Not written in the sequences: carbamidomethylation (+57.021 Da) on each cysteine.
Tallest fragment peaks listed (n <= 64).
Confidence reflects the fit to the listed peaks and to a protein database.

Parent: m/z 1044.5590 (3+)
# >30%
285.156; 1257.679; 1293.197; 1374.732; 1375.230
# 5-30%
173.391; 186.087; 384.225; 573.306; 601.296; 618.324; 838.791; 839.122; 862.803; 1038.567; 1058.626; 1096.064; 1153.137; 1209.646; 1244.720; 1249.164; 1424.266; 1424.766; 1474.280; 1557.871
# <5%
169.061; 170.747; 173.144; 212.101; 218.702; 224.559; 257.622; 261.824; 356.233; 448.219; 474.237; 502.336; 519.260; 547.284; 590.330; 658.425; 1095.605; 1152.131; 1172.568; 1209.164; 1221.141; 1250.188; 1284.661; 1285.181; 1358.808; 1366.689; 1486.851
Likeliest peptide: GQVVYAPNLDQEFLAELSVSALEGVLNKK
Match probability: 99%
Formula: C141H227N35O45
Share of listed intensity explained: 77%
Protein match: Glucokinase (glkA, A0A0D8FYT2)
Protein positions: 71-99
Species: Ferrimicrobium acidiphilum
Measured neutral mass: 3130.655 Da
Residues whose order the peaks leave open: G1-Q2, L9-L14, E16-L17, S18-V19, S20-E23, G24-V25, L26-K29
Interpreted peaks:
- b2-NH3, 169.061
- b2, 186.087
- int(PN), 212.101
- b3, 285.156
- a4, 356.233
- b4, 384.225
- y4, 502.336
- b5, 547.284
- a6, 590.330
- b6-NH3, 601.296
- b6, 618.324
- y6, 658.425
- p-H2O(3+), 1038.567
- y10, 1058.626
- y21(2+), 1152.131
- y22(2+), 1209.164
- y12, 1244.720
- y23-NH3(2+), 1249.164
- y23(2+), 1257.679
- y24(2+), 1293.197
- y25(2+), 1374.732
- y25(2+) 13C, 1375.230
- y26(2+), 1424.266
- y26(2+) 13C, 1424.766
- y14, 1486.851
- y15, 1557.871

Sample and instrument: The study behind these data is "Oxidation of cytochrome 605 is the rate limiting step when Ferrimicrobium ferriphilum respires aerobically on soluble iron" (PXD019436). The sample comes from Ferrimicrobium acidiphilum DSM 19497. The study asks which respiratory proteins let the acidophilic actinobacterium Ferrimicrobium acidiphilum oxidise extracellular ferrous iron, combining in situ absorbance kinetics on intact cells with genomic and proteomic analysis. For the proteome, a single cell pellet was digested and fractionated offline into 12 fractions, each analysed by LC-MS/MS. Sample conditions: run type: fraction series; strain: DSM 19497; material: cells; fraction: basic reverse phase fraction 03. enzyme=trypsin. How were the spectra acquired? On Orbitrap Fusion, using HCD.